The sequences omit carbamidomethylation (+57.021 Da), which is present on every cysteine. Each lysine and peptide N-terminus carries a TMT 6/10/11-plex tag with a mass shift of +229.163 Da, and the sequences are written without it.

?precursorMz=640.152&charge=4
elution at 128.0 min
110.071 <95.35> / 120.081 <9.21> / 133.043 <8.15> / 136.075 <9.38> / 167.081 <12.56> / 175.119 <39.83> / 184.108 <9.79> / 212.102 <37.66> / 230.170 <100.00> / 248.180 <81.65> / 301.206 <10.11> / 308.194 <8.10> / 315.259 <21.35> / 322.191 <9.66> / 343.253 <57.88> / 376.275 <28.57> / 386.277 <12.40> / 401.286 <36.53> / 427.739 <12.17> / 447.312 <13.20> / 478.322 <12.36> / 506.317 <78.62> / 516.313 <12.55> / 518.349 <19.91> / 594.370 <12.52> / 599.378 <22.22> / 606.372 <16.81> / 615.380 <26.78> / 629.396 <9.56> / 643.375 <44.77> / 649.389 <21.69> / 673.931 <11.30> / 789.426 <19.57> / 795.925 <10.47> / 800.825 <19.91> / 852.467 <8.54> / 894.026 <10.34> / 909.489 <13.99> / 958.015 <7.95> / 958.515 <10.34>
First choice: ALKPEVDKLNIMAAK
Est. probability: 99%
Alternatives: nothing close
Mods: only the fixed ones
Elemental formula: C105[13C]16H209N23[15N]4O29S
Calculated monoisotopic mass: 2556.5848 Da
Share of listed intensity explained: 27%
Bond coverage: 8 of 14
Observed mass: 2556.579 Da
Order taken from the database: L2-K3, P4-D7, K8-N10
Peak assignments:
ion	m/z
y1	376.275
y2	447.312
y3	518.349
y4	649.389
y8²⁺	673.931
y12²⁺	894.026
b1	301.206
b3²⁺	386.277
b7²⁺	606.372
b10³⁺	599.378
cleaved tag	230.170

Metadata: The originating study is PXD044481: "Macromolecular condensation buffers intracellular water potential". Organism(s): Mus musculus. The sample: material: primary lung fibroblasts; tmt channels: control, hypoosmotic, hyperosmotic, low temperature, high temperature (duplicates) mixed in one run. The digestion used trypsin. The fragmentation method was HCD, and the measurements were made on Q Exactive.